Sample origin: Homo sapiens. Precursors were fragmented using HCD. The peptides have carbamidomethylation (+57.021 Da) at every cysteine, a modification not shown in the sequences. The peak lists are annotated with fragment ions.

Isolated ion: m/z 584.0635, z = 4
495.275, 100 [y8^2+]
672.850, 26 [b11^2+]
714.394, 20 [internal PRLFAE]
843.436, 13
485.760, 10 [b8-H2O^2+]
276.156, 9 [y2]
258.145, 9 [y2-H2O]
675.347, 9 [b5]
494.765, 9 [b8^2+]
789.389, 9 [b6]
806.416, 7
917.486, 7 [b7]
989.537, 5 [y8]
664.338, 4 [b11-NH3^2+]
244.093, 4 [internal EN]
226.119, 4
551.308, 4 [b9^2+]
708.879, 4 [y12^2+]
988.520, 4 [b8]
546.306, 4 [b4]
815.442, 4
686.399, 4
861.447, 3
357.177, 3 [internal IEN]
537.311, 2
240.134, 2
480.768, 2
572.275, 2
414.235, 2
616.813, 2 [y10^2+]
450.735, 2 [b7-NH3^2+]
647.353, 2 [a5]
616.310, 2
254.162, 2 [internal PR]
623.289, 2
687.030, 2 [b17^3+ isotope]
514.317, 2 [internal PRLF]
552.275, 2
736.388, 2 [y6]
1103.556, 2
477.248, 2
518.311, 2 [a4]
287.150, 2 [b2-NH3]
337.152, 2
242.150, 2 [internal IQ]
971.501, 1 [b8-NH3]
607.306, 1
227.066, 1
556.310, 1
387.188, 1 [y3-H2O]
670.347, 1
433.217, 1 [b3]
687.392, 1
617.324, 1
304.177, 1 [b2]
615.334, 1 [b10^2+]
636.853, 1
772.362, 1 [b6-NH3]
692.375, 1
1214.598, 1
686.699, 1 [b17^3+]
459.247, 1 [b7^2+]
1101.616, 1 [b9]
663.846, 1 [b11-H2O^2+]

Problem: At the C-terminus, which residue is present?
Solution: Lysine (K)

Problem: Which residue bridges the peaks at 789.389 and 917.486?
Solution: The peaks are 128.097 apart, matching lysine (K) with residue mass 128.095.

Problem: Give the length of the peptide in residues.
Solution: A total of 19 residues.

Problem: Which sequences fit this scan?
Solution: FREIENKAIQDPRLFAEEK 0.99

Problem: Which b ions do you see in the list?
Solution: b2, b3, b4, b5, b6, b7, b8, b9, b10, b11 and b17.